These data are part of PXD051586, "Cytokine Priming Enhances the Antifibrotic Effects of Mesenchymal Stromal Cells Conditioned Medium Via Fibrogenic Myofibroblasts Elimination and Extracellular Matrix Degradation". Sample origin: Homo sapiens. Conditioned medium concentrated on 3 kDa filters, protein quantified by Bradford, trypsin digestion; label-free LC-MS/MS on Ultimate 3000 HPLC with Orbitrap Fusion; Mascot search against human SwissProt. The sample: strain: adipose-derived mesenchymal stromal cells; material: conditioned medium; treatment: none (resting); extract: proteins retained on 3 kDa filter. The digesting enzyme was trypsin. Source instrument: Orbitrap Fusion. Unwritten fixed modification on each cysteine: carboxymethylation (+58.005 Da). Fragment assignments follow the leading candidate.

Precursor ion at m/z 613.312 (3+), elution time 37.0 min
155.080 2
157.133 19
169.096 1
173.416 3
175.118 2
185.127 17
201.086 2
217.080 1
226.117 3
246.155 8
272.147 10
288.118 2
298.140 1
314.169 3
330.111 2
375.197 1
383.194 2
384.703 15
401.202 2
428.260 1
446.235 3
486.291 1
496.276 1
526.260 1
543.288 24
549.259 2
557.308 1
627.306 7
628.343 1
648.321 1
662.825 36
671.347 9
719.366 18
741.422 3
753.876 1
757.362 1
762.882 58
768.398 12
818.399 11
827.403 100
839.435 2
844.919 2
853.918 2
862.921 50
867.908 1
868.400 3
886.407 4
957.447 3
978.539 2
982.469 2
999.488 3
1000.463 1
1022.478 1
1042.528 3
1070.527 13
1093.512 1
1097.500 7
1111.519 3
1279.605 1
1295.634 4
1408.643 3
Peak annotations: 155.080 = int PG | 157.133 = a2 | 169.096 = int AP | 175.118 = y1 | 185.127 = b2 | 201.086 = int AE | 217.080 = int ES | 226.117 = int APG | 246.155 = y2 | 272.147 = y5^2 | 288.118 = int AES | 298.140 = int PAE | 314.169 = b3 | 330.111 = int PCA | 375.197 = y3 | 383.194 = b4-H2O | 384.703 = y8^2 | 401.202 = b4 | 428.260 = int SLAR | 446.235 = y4 | 496.276 = b5-H2O | 526.260 = y5-NH3 | 543.288 = y5 | 549.259 = y11^2 | 627.306 = y12^2 | 648.321 = b13^2 | 662.825 = y13^2 | 671.347 = y7 | 719.366 = y14^2 | 741.422 = b7 | 753.876 = y15-H2O^2 | 762.882 = y15^2 | 768.398 = y8 | 818.399 = y16-H2O^2 | 827.403 = y16^2 | 839.435 = y9 | 853.918 = y17-H2O^2 | 862.921 = y17^2 | 982.469 = b9-NH3 | 999.488 = b9 | 1042.528 = a10 | 1070.527 = b10 | 1097.500 = y11 | 1295.634 = b13
Peptide: LAESLARPCAPGAPAEAR (0.99)
Molecular formula: C77H128N24O26S
Monoisotopic mass: 1836.9152 Da
Explained intensity: 94%
Bonds covered: 15 of 17
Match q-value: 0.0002
Protein: Pentraxin-related protein PTX3 (PTX3, P26022)
Species: Homo sapiens
Observed mass: 1836.914 Da
Order not shown by the fragments: P8-C9, G12-A13